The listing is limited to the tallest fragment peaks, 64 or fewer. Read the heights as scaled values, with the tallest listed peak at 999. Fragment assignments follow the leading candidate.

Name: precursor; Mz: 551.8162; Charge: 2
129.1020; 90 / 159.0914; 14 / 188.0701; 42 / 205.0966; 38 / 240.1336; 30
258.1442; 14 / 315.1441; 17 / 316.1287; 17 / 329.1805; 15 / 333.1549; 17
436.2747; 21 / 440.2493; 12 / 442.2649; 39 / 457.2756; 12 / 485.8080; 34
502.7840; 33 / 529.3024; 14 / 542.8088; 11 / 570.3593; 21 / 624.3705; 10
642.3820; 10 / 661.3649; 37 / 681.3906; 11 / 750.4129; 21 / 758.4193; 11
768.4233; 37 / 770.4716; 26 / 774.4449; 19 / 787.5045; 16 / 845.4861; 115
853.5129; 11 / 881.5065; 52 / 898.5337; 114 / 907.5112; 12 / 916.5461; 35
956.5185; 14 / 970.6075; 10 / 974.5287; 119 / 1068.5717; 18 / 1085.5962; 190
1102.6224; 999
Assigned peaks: 159.0914 -> immonium W | 205.0966 -> y1 | 240.1336 -> b2-H2O | 258.1442 -> b2 | 315.1441 -> y2-H2O | 316.1287 -> y2-NH3 | 329.1805 -> b3 | 333.1549 -> y2 | 442.2649 -> b4 | 457.2756 -> int(KSLQ) | 542.8088 -> prec-H2O(2+) | 570.3593 -> b5 | 661.3649 -> y5 | 770.4716 -> b7 | 774.4449 -> y6 | 845.4861 -> y7 | 881.5065 -> b8-NH3 | 898.5337 -> b8 | 956.5185 -> y8-H2O | 974.5287 -> y8 | 1102.6224 -> prec
Sequences that fit: {"KEAIKSLQW": "99%"}
Mods: none | Chemical formula: C51H83N13O14 | Matched intensity: 73% | Measured neutral mass: 1101.618 Da | Residues whose order the peaks leave open: S6-L7

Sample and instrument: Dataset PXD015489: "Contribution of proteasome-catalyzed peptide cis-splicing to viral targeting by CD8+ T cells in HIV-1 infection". Organism(s): Homo sapiens. The sample: strain: C8166; material: T cell line cells; treatment: HIV-1 IIIB infection; extract: HLA class I-bound peptides (W6/32 immunoprecipitation). These peptides were analyzed without prior protease digestion. Mass spectrometer: Orbitrap Fusion Lumos.